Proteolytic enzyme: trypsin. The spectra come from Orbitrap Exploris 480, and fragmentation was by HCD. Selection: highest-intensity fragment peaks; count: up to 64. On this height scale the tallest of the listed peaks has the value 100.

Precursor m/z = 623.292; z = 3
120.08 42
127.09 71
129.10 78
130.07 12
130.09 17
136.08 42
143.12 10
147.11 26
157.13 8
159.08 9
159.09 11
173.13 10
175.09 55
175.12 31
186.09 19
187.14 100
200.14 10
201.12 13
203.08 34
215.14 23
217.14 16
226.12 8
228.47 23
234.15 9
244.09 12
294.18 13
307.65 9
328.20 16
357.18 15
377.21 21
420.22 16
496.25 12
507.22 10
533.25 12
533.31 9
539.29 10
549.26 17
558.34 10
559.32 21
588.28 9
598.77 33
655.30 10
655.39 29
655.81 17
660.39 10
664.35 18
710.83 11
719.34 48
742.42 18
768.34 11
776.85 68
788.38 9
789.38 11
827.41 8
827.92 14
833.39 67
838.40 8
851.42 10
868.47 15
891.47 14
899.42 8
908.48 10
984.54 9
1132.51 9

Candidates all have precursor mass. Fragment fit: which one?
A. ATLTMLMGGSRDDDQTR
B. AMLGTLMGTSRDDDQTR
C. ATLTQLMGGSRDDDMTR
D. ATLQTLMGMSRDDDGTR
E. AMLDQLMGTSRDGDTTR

E fits best. b and y ion matches: 1 for A, 4 for B, 1 for C, 3 for D and 10 for E.

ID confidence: 99%
Peak annotations:
y1 175.12
y3 377.21
y5 549.26
y10^2+ 533.25
y11^2+ 598.77
y12^2+ 655.30
y13^2+ 719.34
y14^2+ 776.85
y15^2+ 833.39
b2 203.08
y13-17^2+ 710.83
y14-17^2+ 768.34
a2 175.09
int. LDQ 357.18